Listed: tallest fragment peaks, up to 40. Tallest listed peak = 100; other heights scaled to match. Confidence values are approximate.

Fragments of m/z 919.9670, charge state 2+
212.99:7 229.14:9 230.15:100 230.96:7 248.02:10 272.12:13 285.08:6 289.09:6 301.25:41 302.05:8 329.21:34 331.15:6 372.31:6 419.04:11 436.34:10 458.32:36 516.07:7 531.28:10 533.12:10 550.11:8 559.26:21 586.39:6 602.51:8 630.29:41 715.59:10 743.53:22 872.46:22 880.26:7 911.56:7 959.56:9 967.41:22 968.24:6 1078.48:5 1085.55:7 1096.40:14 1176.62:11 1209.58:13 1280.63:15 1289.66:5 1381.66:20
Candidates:
  (tmt)-VETALESC(cam)GLNFNR (almost certain, 99%)
Modifications: a TMT 6/10/11-plex tag on the N-terminus and carbamidomethylation on C8
Molecular formula: C75[13C]4H128N21[15N]O26S
Calculated monoisotopic mass: 1837.9195 Da
Precursor mass error: -0.0 ppm
Matched intensity: 64%
Cleavages seen: 11 of 13
Organism: Mus musculus
Residues whose order the peaks leave open: C8-G9, N13-R14
Interpreted peaks: 289.09 = y2; 436.34 = y3; 967.41 = y8; 1096.40 = y9; 1209.58 = y10; 1280.63 = y11; 1381.66 = y12; 329.21 = b1; 458.32 = b2; 559.26 = b3; 630.29 = b4; 743.53 = b5; 872.46 = b6; 959.56 = b7; 1176.62 = b9; 1289.66 = b10; 272.12 = y2-NH3; 1078.48 = y9-H2O; 301.25 = a1; 531.28 = a3; 602.51 = a4; 715.59 = a5; 968.24 = y8+i

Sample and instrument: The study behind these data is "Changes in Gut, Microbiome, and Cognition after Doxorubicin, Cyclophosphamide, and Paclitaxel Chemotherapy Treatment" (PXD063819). Sample organism: Mus musculus. Proteins were cut into peptides with trypsin. Spectra were acquired on Orbitrap Eclipse. Fragment masses are of low resolution, good to about 0.5 m/z.